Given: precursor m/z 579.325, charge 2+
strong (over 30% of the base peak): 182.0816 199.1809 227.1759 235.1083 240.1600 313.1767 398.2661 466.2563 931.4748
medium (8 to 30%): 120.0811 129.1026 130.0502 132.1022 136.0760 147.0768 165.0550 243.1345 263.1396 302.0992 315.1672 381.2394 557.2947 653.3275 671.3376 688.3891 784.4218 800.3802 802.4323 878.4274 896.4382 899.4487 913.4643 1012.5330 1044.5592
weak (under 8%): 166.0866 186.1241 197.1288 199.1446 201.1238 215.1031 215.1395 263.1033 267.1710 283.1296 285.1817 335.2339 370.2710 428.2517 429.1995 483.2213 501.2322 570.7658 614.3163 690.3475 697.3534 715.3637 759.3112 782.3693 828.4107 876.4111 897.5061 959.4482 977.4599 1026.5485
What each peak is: 132.10 (y1) | 215.14 (a2) | 227.18 (y2-H2O) | 243.13 (b2) | 614.32 (b5) | 653.33 (b6-H2O) | 671.34 (b6) | 784.42 (b7) | 896.44 (b8-NH3) | 897.51 (y8-H2O) | 913.46 (b8) | 1026.55 (b9) | 1044.56 (y9)
Sequence: LENKEGLELL, probability 0.50; else ILENKEGLEL, probability 0.40
Another sequence also explains some of the peaks.
Observed mass: 1156.635 Da

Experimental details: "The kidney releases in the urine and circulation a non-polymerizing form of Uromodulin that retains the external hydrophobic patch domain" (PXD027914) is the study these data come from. Sample origin: Homo sapiens. Conditions of this sample: method: Orbitrap Fusion Lumos, chymotrypsin digest, EThcD. Enzymatic digestion was performed using chymotrypsin. Note that fragmentation was by HCD.